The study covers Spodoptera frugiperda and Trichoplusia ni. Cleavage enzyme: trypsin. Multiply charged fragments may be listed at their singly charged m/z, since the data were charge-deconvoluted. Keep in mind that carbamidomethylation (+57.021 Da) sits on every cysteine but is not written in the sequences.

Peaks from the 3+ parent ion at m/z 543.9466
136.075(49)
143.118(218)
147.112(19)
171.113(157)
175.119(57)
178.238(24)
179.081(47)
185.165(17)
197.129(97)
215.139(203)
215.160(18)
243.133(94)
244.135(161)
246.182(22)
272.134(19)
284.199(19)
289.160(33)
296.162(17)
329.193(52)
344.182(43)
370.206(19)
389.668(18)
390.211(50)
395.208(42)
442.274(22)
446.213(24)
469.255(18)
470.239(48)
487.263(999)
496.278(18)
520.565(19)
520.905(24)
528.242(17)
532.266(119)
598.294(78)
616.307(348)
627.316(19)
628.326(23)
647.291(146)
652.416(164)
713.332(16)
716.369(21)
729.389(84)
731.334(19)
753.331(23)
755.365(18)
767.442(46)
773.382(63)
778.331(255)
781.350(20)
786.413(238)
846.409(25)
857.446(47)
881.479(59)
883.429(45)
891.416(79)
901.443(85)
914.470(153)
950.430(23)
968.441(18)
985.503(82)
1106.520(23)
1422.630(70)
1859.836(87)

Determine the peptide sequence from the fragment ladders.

Precursor m/z 543.9466, charge 3+, neutral mass 1628.818 Da.

The y ions, taken from the C-terminus, build up from water plus a proton (19.018):
y1 175.119: +156.101 = R
y2 289.160: +114.041 = N
y3 390.211: +101.051 = T
y4 487.263: +97.052 = P
y5 616.307: +129.044 = E
y6 729.389: +113.082 = L/I
y7 786.413: +57.024 = G
y8 857.446: +71.033 = A
y9 914.470: +57.024 = G
y10 985.503: +71.033 = A
Delta (MH+ - last y): 644.32 = a gap of unknown composition

b series, read from the N-terminus, beginning at a proton (1.007):
b2 171.113: +170.106 = a gap that fits A + V, or G + L/I (order open)
b3 284.199: +113.086 = L/I
b? 716.369: +432.170 = a gap of unknown composition
b? 773.382: +57.013 = G
b? 901.443: +128.061 = a gap that fits Q, or A + G (order open)

The complement of y 985.503 lies 361.13 from b 284.199: a gap of unknown composition

From these steps alone: {170.106}L{361.13}AGAGLEPTNR. Read L as L or I.

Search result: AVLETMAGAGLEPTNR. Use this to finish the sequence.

170.106: AV, 170.106 by calculation
361.13: ETM, 361.131 by calculation
Whole peptide: calculated 1628.819 Da, measured 1628.818.

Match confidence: 99%
Ion assignments:
  175.12 y1
  289.16 y2
  390.21 y3
  487.26 y4
  244.14 y4^2+
  616.31 y5
  729.39 y6
  786.41 y7
  857.45 y8
  914.47 y9
  985.50 y10
  171.11 b2
  284.20 b3
  716.37 b7
  773.38 b8
  901.44 b10
  272.13 y2-NH3
  469.26 y4-H2O
  470.24 y4-NH3
  598.29 y5-H2O
  496.28 b5-H2O
  627.32 b6-H2O
  883.43 b10-H2O
  143.12 a2
  215.14 LE-CO internal
  243.13 LE internal
  344.18 LET internal